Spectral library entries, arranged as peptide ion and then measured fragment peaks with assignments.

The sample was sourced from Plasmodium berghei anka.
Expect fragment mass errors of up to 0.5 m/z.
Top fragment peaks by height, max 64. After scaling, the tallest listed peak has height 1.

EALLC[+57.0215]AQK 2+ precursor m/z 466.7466
BEGIN PEAKS
101.1 0.18
102.1 0.32 "a1"
110.1 0.22
120.1 0.27
129.1 0.84 "y1-H2O"
130.1 0.59
136.1 0.80
141.1 0.73
143.1 0.20
147.2 0.84 "y1"
155.1 0.31
157.1 0.23
167.1 0.46
169.1 0.44
173.1 0.47 "a2"
175.2 0.58
183.1 0.33
185.1 0.20
186.1 0.17
187.1 0.21
195.1 0.18
197.2 0.17
199.1 0.30
200.2 0.21
201.2 0.35 "b2"
204.2 0.39
225.2 0.22
226.1 0.24
227.2 0.17
254.2 0.22
258.2 0.28
270.2 0.25
275.2 0.24 "y2"
288.2 0.20
296.1 0.23 "b3-H2O"
310.3 0.17 "y5^2"
315.2 0.17
317.2 0.27
346.2 0.38 "y3"
359.2 0.17
360.2 0.25
368.2 0.18
370.9 0.42
376.2 0.25
379.8 0.58
407.3 0.24
431.3 0.42
432.1 0.17
437.1 0.17
449.1 0.41
488.1 0.18
489.2 0.43
506.2 0.86 "y4"
507.2 0.17 "y4 13C"
590.2 1.00
591.2 0.20
619.2 0.69 "y5"
620.3 0.18 "y5 13C"
643.3 0.20
661.3 0.93
662.3 0.27
732.3 0.25 "y6"
758.4 0.52
759.3 0.17
END PEAKS
Confidence in the match: secure

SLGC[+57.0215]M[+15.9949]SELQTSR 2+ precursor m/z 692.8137
BEGIN PEAKS
129.2 0.39
130.1 0.14
136.1 0.16
141.1 0.10
147.1 0.10
167.1 0.13
173.1 1.00 "a2"
175.1 0.17 "y1"
185.1 0.09
195.1 0.10
201.1 0.34 "b2"
212.1 0.12
216.1 0.10
218.1 0.16
226.2 0.11
227.1 0.10
230.1 0.18 "a3"
235.1 0.14
240.1 0.09 "b3-H2O"
244.1 0.12 "y2-H2O"
258.1 0.14 "b3"
262.1 0.22 "y2"
363.1 0.32 "y3"
364.0 0.09 "y3 13C"
474.1 0.10 "y4-NH3"
475.2 0.09
484.2 0.10 "y8^2"
491.2 0.34 "y4"
518.2 0.10
523.2 0.11
543.1 0.11
546.1 0.09
564.0 0.09
578.2 0.09
582.0 0.09
590.2 0.11
604.2 0.45 "y5"
605.1 0.16 "y5 13C"
619.4 0.14
620.2 0.12
622.7 0.11
640.9 0.09
641.8 0.09
647.2 0.09
649.1 0.11
656.1 0.11
676.1 0.10
677.3 0.18
678.1 0.11
733.3 0.29 "y6"
790.3 0.12
802.3 0.14
820.3 0.85 "y7"
821.4 0.18 "y7 13C"
876.2 0.10 "b8-H2O"
903.3 0.45
904.4 0.15
967.3 0.29 "y8"
968.3 0.13 "y8 13C"
1063.4 0.16
1120.3 0.64
1121.3 0.21
1184.4 0.27 "y10"
1185.4 0.10 "y10 13C"
END PEAKS
Confidence in the match: secure

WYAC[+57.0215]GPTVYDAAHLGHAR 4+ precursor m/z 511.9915
BEGIN PEAKS
159.1 0.30 "immonium W"
170.1 0.23
171.2 0.13
173.2 0.15
175.1 0.15 "y1"
230.2 0.13
248.1 0.19
279.1 0.15
305.1 0.18
310.2 0.13
316.2 0.30
322.2 0.30 "a2"
333.3 0.12
345.8 0.35 "y6^2"
350.1 0.23 "b2"
381.3 0.17 "y7^2"
383.2 0.14 "y3"
395.1 0.14
396.2 0.13
399.2 0.12
416.7 0.23 "y8^2"
417.3 0.15
421.3 0.13 "b3"
438.3 0.12
440.2 0.60 "y4"
441.3 0.18 "y4 13C"
446.2 0.24
452.2 0.12
466.4 0.16
467.4 0.12
469.3 0.12
474.4 0.45 "y9^2"
475.8 0.56
477.3 0.16
484.2 0.16
486.2 0.15
490.2 0.12
494.2 0.24
495.2 0.16
503.4 0.28
505.2 0.17
530.1 0.17
536.4 0.14
553.3 0.58 "y5"
554.3 0.14 "y5 13C"
556.0 1.00 "y10^2"
578.3 0.21
605.4 0.29 "y11^2"
638.2 0.13 "b5"
646.9 0.17
661.0 0.23
670.3 0.27
671.3 0.13
680.3 0.17
690.3 0.43 "y6"
691.2 0.16 "y6 13C"
761.4 0.19 "y7"
782.3 0.12
832.4 0.21 "y8"
932.5 0.14
947.4 0.19 "y9"
950.4 0.66
951.4 0.24
1110.5 0.21 "y10"
END PEAKS
Confidence in the match: secure

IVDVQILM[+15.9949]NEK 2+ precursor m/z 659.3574
BEGIN PEAKS
120.1 0.16
129.1 0.25 "y1-H2O"
130.1 0.15
136.1 0.14
147.1 0.12 "y1"
159.1 0.09
175.1 0.09
185.2 1.00 "a2"
186.1 0.08
187.1 0.25
213.2 0.36 "b2"
214.2 0.11
215.2 0.18
216.1 0.07
226.2 0.07
227.2 0.08
228.2 0.12
242.2 0.09
244.2 0.11
256.2 0.07
258.1 0.07 "y2-H2O"
262.1 0.08
272.1 0.10
328.2 0.55 "b3"
329.2 0.09
338.2 0.08
341.2 0.10
343.2 0.25
355.2 0.08
373.1 0.08
390.2 0.17 "y3"
399.3 0.10 "a4"
427.2 0.09 "b4"
437.3 0.08
442.2 0.08
451.5 0.12
456.2 0.20
473.2 0.17
537.2 0.24 "y4"
555.3 0.07 "b5"
560.3 0.07
564.3 0.14
569.3 0.09
586.3 0.22
587.2 0.07
641.3 0.07
650.3 0.39 "y5"
651.2 0.08 "y5 13C"
699.4 0.19
763.4 0.26 "y6"
764.4 0.08
805.4 0.07
810.4 0.14
827.4 0.15
873.4 0.11
874.4 0.18
891.4 0.22 "y7"
902.5 0.07
926.4 0.09
990.4 0.09 "y8"
1041.5 0.40
1042.5 0.13
1105.5 0.34 "y9"
1106.4 0.11 "y9 13C"
END PEAKS
Confidence in the match: secure